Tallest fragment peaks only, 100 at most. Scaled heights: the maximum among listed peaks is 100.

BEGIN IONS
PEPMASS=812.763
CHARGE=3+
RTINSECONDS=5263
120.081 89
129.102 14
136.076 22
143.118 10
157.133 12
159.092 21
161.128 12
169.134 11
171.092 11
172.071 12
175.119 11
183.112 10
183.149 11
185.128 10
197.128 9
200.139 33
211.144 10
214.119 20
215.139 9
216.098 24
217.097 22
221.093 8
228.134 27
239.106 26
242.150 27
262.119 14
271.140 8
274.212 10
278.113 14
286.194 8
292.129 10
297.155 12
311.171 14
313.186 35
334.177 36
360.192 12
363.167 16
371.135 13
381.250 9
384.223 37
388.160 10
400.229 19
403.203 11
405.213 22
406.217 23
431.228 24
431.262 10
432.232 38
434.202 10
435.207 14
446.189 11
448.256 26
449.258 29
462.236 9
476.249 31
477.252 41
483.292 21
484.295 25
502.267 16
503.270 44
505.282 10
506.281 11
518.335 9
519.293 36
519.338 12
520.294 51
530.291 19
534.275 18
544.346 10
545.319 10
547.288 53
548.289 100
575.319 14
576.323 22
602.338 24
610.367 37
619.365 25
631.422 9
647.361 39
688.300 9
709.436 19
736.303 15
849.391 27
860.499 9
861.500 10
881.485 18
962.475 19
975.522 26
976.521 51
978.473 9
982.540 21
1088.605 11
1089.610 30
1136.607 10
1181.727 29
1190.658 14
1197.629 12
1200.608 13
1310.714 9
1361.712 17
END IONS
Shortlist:
* TSQELPAQTGLLSQTGDVPLPAGR 90%
Molecular formula: C104H174N30O37 | Calculated mass: 2435.2656 Da | Matched intensity: 10% | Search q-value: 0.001 | Taxon: Homo sapiens | Specificity: one end was not made by the enzyme
Peak annotations:
  175.119 y1
  400.229 y4
  610.367 y6
  709.436 y7
  881.485 y9
  982.540 y10
  1197.629 y12
  1310.714 y13
  446.189 b4
  547.288 y11-NH3²⁺

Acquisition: Sample: Homo sapiens. The enzyme used for digestion was trypsin. Measured on Q Exactive HF (HCD).